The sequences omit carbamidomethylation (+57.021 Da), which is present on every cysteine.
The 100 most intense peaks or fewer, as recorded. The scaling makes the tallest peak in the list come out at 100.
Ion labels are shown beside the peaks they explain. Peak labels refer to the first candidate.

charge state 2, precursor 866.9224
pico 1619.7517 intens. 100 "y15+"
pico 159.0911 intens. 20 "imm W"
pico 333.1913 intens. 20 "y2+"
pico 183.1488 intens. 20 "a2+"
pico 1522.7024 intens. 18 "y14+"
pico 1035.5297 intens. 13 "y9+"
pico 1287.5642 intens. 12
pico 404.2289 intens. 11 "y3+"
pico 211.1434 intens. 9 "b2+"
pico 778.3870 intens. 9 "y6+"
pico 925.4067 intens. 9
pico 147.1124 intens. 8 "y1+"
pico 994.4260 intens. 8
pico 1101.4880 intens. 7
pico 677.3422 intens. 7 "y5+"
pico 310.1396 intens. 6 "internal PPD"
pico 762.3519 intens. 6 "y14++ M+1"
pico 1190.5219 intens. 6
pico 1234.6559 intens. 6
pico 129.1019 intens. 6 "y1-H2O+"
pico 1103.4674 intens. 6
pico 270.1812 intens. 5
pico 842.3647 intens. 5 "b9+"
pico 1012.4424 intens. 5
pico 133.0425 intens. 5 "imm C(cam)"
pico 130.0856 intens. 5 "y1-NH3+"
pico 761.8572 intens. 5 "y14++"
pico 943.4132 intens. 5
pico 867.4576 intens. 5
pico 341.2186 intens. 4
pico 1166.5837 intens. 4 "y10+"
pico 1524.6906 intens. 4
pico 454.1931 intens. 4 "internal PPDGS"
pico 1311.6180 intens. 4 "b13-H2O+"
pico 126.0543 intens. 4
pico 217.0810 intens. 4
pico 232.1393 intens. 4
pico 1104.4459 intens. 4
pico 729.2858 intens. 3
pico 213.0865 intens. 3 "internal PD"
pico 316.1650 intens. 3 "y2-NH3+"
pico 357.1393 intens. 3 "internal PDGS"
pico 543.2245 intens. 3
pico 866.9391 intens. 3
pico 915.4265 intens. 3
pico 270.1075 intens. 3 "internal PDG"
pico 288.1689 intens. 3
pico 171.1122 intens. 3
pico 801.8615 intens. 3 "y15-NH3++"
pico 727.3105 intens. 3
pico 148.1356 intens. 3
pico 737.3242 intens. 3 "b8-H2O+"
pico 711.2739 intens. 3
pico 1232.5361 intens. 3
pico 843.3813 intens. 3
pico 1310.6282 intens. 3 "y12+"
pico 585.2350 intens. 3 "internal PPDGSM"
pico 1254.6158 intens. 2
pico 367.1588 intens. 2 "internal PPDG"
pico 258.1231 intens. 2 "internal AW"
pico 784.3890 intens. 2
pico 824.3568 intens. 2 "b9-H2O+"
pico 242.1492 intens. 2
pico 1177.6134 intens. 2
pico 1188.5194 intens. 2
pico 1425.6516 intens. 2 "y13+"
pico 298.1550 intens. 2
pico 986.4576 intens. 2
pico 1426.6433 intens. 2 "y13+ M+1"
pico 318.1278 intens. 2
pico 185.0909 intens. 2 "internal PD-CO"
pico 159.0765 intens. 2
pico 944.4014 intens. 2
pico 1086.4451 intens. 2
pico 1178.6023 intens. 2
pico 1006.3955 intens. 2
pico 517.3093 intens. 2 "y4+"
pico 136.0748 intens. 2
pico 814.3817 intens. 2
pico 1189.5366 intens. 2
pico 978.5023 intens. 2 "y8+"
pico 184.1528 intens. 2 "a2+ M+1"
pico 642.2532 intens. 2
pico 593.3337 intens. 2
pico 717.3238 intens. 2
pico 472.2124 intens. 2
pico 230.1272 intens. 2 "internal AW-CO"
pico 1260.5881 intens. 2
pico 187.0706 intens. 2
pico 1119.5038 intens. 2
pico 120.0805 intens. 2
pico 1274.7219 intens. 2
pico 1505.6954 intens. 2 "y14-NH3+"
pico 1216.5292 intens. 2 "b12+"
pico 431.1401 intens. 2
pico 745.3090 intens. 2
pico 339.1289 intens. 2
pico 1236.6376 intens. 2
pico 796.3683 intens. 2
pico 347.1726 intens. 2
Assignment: IPPDGSMGSITCIAWK
Chance of being right: 99%
Mods: only the fixed ones | Chemical formula: C76H121N19O23S2 | Monoisotopic mass: 1731.8324 Da | Intensity explained: 64% | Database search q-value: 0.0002 | Observed mass: 1731.830 Da | Residues whose order the peaks leave open: G5-S6

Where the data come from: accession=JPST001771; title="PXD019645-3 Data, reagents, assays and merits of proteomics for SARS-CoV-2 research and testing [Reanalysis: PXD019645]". Sample details: material: cells. Protease used: trypsin. Run on Orbitrap Fusion Lumos.